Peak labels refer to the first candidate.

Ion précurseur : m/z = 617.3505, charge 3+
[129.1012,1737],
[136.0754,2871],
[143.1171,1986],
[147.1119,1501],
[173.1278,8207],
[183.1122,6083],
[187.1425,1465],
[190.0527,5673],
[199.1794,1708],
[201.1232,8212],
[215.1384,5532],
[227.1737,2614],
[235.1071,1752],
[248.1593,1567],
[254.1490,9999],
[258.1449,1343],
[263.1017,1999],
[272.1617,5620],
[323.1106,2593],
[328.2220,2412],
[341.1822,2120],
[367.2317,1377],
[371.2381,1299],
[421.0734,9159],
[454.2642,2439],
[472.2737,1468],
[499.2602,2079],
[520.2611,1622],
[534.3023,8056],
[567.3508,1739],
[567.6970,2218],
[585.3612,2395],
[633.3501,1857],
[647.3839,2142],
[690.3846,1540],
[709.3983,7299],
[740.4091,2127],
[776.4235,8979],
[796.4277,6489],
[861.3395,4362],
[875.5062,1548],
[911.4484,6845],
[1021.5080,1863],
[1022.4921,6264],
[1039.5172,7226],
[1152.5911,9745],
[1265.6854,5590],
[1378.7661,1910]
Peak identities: y1-H2O+ = 129.1012, y1+ = 147.1119, a2+ = 173.1278, b2-H2O+ = 183.1122, int TL-CO = 187.1425, int LL-CO = 199.1794, b2+ = 201.1232, int TL = 215.1384, int LL = 227.1737, y2+ = 248.1593, b3-H2O+ = 254.1490, int SAV = 258.1449, b3+ = 272.1617, int TLL = 328.2220, b5-H2O+ = 454.2642, b5+ = 472.2737, y4+ = 499.2602, y9++ = 520.2611, b6-H2O+ = 567.3508, b6+ = 585.3612, y11++ = 633.3501, y6+ = 709.3983, y13++ = 740.4091, y7+ = 796.4277, y8+ = 911.4484, y9-H2O+ = 1021.5080, y9-NH3+ = 1022.4921, y9+ = 1039.5172, y10+ = 1152.5911, y11+ = 1265.6854, y12+ = 1378.7661
Possible identities:
* ISAVTLLIQDSPLHNTK | 0.99
Modified residues: none
Elemental formula: C82H140N22O26
Precursor mass error: -0.7 ppm
Share of listed intensity explained: 68%
Taxon: Saccharomyces cerevisiae
Measured neutral mass: 1849.030 Da

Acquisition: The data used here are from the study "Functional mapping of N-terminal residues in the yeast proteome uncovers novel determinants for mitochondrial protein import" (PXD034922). The sample was prepared from Saccharomyces cerevisiae. Enzyme: trypsin. Spectra were acquired by HCD fragmentation; the instrument was Q Exactive.